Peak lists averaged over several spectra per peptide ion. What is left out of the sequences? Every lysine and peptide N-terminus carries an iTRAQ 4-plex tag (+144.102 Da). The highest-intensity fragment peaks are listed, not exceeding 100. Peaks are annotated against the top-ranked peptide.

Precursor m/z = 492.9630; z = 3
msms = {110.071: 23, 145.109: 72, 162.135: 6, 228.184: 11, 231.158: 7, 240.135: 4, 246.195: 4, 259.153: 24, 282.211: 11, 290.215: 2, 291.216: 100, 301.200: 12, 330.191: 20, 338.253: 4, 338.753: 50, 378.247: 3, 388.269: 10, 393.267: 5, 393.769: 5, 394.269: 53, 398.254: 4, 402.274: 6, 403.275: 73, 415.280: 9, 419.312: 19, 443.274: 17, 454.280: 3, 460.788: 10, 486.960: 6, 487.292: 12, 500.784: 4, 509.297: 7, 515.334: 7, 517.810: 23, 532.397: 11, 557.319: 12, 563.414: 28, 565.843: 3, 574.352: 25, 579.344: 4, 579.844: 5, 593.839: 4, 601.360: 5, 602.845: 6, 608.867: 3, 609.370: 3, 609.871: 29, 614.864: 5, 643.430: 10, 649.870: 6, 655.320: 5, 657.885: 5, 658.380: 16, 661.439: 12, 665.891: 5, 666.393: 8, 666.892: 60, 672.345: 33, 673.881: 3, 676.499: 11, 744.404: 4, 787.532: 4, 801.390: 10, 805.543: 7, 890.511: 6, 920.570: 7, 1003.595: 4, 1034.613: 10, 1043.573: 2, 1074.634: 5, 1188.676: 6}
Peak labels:
ion	m/z
y1 +K	291.216
y2 +K	563.414
y2++	282.211
y3 +I	676.499
y3++	338.753
y4 +E	805.543
y4++	403.275
y5 +D	920.570
y5++	460.788
y6 +N	1034.613
y6++	517.810
y7++ +L	574.352
y8++ +A	609.871
b1 +N	259.153
b2 +A	330.191
b3 +L	443.274
b4 +N	557.319
b5 +D	672.345
b6 +E	801.390
b8++ +IK	593.839
y4-H2O	787.532
y4-H2O++	394.269
y6-NH3++	509.297
y7-NH3++	565.843
y8-NH3++	601.360
b5-NH3	655.320
a1	231.158
a3	415.280
precursor-H2O+++	486.960
precursor-NH3+++	487.292
internal-EIK	515.334
cleaved tag	145.109
Suggested sequence: NALNDEIKK, probability 0.99
Modifications: only the fixed ones | Matched intensity: 69% | Protein's organism: Plasmodium falciparum

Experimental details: The sample was obtained from Plasmodium falciparum. Dissociation method: HCD.